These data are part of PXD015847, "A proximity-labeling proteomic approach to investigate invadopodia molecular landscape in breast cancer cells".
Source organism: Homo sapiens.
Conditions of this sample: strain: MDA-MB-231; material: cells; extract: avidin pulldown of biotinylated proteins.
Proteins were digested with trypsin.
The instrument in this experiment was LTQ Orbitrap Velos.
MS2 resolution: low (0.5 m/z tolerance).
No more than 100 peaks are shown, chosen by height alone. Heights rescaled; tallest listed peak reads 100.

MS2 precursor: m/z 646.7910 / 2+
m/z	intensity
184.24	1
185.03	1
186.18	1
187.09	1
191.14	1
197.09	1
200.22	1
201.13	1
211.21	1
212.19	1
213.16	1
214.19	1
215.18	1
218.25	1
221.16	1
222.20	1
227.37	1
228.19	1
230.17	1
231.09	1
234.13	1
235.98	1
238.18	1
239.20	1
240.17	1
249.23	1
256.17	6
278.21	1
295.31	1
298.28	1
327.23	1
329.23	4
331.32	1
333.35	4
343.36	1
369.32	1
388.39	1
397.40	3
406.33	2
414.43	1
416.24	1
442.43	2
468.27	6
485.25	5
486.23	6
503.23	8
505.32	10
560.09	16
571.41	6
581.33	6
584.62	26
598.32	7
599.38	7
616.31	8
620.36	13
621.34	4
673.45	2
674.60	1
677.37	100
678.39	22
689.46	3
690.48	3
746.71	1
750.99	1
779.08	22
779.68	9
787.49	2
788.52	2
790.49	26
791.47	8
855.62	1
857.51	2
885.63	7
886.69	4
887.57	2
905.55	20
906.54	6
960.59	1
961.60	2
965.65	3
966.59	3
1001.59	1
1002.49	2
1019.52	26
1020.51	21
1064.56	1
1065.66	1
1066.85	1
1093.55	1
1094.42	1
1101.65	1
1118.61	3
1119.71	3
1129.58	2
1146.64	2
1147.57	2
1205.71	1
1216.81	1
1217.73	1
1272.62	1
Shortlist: {"SSVNDIGDD(cam)WK": 0.85}
PTMs: carbamidomethylation on D9
Calculated mass: 1291.5681 Da
Backbone bonds with an ion: 8 of 10
From protein: Avidin (AVD, P02701)
Protein positions: 125-135
Species: Gallus gallus
Neutral mass: 1291.567 Da
Order not shown by the fragments: W10-K11
Annotated peaks: {"677.37": "y5", "1019.52": "y8", "790.49": "y6", "678.39": "y5 M+1", "1020.51": "y8 M+1", "905.55": "y7", "560.09": "y9++", "620.36": "y4", "505.32": "y3", "616.31": "b6", "791.47": "y6 M+1", "503.23": "b5", "598.32": "b6-H2O", "486.23": "b5-NH3", "256.17": "b3-H2O", "906.54": "y7 M+1", "485.25": "b5-H2O", "621.34": "y4 M+1", "333.35": "y2", "1118.61": "y9", "1119.71": "y9 M+1", "788.52": "b8", "1002.49": "y8-NH3"}